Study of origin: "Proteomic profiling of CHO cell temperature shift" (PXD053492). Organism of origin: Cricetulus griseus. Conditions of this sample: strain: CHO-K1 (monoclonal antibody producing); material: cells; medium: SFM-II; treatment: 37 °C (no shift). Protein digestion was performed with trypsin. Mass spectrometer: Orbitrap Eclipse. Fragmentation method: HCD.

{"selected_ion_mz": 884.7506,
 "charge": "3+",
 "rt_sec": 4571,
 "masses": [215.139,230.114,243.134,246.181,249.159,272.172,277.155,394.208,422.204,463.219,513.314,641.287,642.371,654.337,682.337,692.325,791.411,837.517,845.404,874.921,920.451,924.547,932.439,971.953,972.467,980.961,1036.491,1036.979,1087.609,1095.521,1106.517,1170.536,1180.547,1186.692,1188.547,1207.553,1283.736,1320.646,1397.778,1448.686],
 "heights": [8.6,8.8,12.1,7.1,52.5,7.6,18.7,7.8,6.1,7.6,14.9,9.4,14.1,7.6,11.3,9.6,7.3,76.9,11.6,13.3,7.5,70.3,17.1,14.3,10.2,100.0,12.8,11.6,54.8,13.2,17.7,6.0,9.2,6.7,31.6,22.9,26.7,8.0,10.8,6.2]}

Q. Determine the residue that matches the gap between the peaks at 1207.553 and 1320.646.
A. The gap is 113.093, which matches leucine or isoleucine (L/I), residue mass 113.084.

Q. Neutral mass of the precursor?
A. Mass (neutral) 2651.230 Da, computed as (m/z − 1.00728) × 3.

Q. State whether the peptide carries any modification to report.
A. The answer is yes: deamidation on N8.

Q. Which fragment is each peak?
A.
y2	272.17
y4	513.31
y6	791.41
y7	920.45
y9	1106.52
y10	1207.55
y11	1320.65
y15^2	874.92
y16^2	932.44
y17^2	980.96
y19^2	1095.52
y21^2	1188.55
b2	277.16
b4	463.22
b6	692.33
y17-H2O^2	971.95
y17-NH3^2	972.47
y18-NH3^2	1036.49
a2	249.16
internal-IT	215.14
internal-TQ	230.11
internal-PN(deam)GQDK	641.29

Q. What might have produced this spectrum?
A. YLGETQPN(deam)GQDKITGEEYDQLPR - 0.98

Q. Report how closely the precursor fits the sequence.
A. Error -1.9 ppm vs. calculated m/z 884.7523.

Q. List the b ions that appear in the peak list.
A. b2, b4 and b6.

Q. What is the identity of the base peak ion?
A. The ion y17^2 gives the peak at m/z 980.961; it corresponds to the last 17 residues (PNGQDKITGEEYDQLPR), charge 2+.

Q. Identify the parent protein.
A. Deoxynucleoside triphosphate triphosphohydrolase SAMHD1 (I79_002615, G3GXW9), residues 497 to 519; number of other genes with the same peptide: 2.